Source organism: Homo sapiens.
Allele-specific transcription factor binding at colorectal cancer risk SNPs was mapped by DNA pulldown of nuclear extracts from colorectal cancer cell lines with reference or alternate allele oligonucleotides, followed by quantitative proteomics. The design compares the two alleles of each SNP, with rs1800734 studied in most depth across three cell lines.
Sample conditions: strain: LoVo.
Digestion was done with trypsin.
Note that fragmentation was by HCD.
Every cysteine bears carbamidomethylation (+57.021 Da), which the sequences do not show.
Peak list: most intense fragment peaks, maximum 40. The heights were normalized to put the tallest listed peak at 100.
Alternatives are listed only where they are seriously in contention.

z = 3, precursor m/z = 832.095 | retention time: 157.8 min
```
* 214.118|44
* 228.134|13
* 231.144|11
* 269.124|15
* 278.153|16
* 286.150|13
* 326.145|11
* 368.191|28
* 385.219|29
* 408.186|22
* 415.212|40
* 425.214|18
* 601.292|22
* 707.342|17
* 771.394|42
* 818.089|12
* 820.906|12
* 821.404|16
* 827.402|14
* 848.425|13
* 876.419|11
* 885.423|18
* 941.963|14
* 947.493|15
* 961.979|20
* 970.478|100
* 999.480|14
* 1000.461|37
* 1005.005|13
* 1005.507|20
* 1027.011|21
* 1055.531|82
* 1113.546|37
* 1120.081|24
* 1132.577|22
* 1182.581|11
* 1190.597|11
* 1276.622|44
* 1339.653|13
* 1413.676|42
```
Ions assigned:
278.153 → y2 +MK
415.212 → y3 +H
601.292 → y4 +W
771.394 → y6 +GL
1000.461 → y8 +ND
1113.546 → y9 +L
1276.622 → y10 +Y
1413.676 → y11 +H
707.342 → y11^2+
820.906 → y13^2+ +NI
885.423 → y14^2+ +E
941.963 → y15^2+ +I
970.478 → y16^2+ +G
1027.011 → y17^2+ +I
1055.531 → y18^2+ +G
385.219 → b3 +(+43.01)-VNK
947.493 → b17^2+
876.419 → y14-H2O^2+
961.979 → y16-NH3^2+
368.191 → b3-NH3
425.214 → b4-NH3
228.134 → int NI
821.404 → y13^2+ M+1
What it could be:
  (+43.01)-VNKGIGIENIHYLNDGLWHMK: 0.90
  VNK(+43.01)GIGIENIHYLNDGLWHMK: 0.10
Positional isomers that this scan does not fully resolve.
Modified residues: carbamylation on the N-terminus
Molecular formula: C112H172N32O31S
Calculated monoisotopic mass: 2493.2587 Da
Explained intensity: 71%
Cleavages seen: 14 of 20
Neutral mass: 2493.263 Da
Stretches of unproven order: V1-K3, N9-I10, N14-D15, G16-L17, M20-K21